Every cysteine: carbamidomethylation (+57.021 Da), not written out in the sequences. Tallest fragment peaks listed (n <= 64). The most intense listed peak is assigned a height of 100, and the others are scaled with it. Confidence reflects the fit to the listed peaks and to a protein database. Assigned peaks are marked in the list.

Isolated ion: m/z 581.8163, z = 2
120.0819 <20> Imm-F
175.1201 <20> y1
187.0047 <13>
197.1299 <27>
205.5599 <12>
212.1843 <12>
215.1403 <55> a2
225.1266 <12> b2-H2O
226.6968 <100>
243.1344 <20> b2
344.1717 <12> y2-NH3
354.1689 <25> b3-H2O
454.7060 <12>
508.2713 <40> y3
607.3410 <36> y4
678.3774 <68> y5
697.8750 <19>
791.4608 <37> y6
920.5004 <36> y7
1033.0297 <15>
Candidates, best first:
#1 ELELAVFWR: 99%
Modified residues: none; Chemical formula: C56H83N13O14; Precursor error: -0.2 ppm; Matched intensity: 65%; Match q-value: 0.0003; Protein's organism: Homo sapiens; Neutral mass: 1161.618 Da; Order not shown by the fragments: E1-L2, F7-W8

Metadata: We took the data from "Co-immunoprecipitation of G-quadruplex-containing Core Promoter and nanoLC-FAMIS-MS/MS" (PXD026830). Sample origin: Homo sapiens. Sample conditions: strain: HEK293T; material: nuclear extract; extract: pull-down with biotinylated G4-containing core promoter DNA; treatment: TMPyP4; dose: 20 µM. Protein digestion was performed with trypsin. Fragmentation by HCD; spectra measured on Orbitrap Exploris 480.